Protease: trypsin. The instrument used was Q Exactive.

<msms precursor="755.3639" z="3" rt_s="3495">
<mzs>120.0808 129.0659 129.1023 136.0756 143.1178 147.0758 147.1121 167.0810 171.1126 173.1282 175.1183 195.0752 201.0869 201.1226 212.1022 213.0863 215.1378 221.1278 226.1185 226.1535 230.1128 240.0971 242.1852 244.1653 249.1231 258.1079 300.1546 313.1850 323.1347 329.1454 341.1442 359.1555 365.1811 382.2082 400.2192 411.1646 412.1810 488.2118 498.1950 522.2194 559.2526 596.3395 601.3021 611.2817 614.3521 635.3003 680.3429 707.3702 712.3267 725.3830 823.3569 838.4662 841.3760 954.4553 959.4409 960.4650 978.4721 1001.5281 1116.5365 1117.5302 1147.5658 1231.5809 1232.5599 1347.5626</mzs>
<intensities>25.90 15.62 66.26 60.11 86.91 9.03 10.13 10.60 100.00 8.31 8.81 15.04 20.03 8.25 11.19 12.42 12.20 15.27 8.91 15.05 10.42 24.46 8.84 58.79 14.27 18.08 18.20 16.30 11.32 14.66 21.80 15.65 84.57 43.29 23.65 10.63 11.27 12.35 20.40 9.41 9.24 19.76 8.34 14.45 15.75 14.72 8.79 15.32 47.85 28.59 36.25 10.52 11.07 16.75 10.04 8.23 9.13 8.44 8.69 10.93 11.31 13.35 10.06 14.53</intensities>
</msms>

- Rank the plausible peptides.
  VAEQTFIKDDYLETLSS(+79.97)PK (0.99)

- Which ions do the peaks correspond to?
  120.0808 is immonium F | 129.1023 is y1-H2O | 136.0756 is immonium Y | 143.1178 is a2 | 147.1121 is y1 | 171.1126 is b2 | 173.1282 is LS-CO internal | 201.0869 is AE internal | 201.1226 is LS internal | 212.1022 is QT-H2O internal | 215.1378 is TL internal | 221.1278 is TF-CO internal | 226.1535 is y2-H2O | 230.1128 is QT internal | 240.0971 is EQ-H2O internal | 242.1852 is IK internal | 244.1653 is y2 | 249.1231 is TF internal | 258.1079 is EQ internal | 300.1546 is b3 | 313.1850 is y3-H3PO4 | 329.1454 is AEQ internal | 341.1442 is EQT-H2O internal | 359.1555 is EQT internal | 400.2192 is y4-H3PO4 | 411.1646 is y3 | 412.1810 is y7-H2O++ | 498.1950 is y4 | 522.2194 is KDDY internal | 559.2526 is y9++ | 611.2817 is y5 | 614.3521 is y6-H3PO4 | 712.3267 is y6 | 823.3569 is y7-H2O | 841.3760 is y7 | 954.4553 is y8 | 1117.5302 is y9 | 1147.5658 is b10 | 1232.5599 is y10 | 1347.5626 is y11

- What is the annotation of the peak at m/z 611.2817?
  The ion y5 accounts for m/z 611.2817: the last 5 residues (LSSPK), charge 1+.

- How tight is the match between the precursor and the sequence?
  Calc. m/z 755.3626, error +1.7 ppm.